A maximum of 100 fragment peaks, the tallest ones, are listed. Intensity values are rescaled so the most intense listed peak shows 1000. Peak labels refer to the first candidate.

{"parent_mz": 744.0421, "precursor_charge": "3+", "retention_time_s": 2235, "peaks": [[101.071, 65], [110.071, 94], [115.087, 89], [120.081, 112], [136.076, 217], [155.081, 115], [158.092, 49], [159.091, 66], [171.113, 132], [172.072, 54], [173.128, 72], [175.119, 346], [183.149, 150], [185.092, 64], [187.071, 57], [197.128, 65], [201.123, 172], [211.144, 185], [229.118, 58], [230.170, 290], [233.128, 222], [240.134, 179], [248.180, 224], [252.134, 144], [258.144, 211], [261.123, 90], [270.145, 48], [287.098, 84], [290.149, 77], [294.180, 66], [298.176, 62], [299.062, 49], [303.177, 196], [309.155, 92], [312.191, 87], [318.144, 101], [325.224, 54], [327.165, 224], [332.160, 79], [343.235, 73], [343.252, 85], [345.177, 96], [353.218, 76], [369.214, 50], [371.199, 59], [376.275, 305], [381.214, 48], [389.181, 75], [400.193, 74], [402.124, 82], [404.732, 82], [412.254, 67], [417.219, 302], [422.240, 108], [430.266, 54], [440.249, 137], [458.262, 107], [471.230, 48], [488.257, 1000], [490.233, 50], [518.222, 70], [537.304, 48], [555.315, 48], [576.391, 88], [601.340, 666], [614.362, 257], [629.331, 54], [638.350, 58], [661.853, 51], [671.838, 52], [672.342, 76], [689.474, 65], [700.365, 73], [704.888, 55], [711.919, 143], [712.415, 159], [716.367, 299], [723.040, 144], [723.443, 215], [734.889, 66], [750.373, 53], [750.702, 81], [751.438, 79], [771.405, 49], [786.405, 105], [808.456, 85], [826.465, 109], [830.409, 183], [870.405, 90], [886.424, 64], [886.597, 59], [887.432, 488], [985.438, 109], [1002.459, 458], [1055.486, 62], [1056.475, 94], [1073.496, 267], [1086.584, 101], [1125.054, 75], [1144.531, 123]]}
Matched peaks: y5 at 488.257, y6 at 601.340, y9 at 887.432, y10 at 1002.459, y1 at 175.119, y4 at 417.219, y7 at 716.367, y11 at 1073.496, internal PY-CO at 233.128, imm(Y) at 136.076, b3 at 258.144, y3 at 303.177, internal PL at 211.144, y8 at 830.409, b3-H2O at 240.134, internal SL at 201.123, internal PL-CO at 183.149, b5-H2O at 440.249, b2 at 171.113, y12 at 1144.531, internal GP at 155.081, b9 at 826.465, y10-NH3 at 985.438, b5 at 458.262, b11 at 1086.584, internal GPY at 318.144, internal GSLS at 345.177, y11-NH3 at 1056.475, internal PY at 261.123, y9-NH3 at 870.405, internal PLT at 312.191, b9-H2O at 808.456, internal DGN at 287.098, internal DGND at 402.124, b8-H2O at 751.438, internal PYA at 332.160, b4-H2O at 353.218, internal GPYA at 389.181, y4-NH3 at 400.193, internal SL-CO at 173.128, internal PYAAD at 518.222, internal PLT-H2O at 294.180, internal SP at 185.092, y11-H2O at 1055.486, internal LSP at 298.176, internal DI at 229.118, internal AD at 187.071, internal GN at 172.072, internal PLTGPY at 629.331, a5 at 430.266, internal PLTG at 369.214, y1-NH3 at 158.092, b6-H2O at 537.304, b6 at 555.315, y5-NH3 at 471.230
Putative IDs:
1. IGSLSPLTGPYAADGNDIANGAR (confidence 99%)
Modified residues: none | Precursor error: +0.8 ppm | Bond coverage: 16 of 22 | From protein: Branched-chain amino acid ABC transporter substrate-binding protein (DQK91_04950, A0A6P1ZNW6) | Residues: 30-52 | Species: Oceanidesulfovibrio marinus

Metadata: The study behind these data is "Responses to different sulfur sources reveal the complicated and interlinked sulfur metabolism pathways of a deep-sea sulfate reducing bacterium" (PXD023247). Species sampled: Oceanidesulfovibrio marinus. Conditions of this sample: run type: fraction series; strain: CS1; material: cells. Protease for the digest: trypsin. Note that the data were acquired on Q Exactive Plus with HCD fragmentation.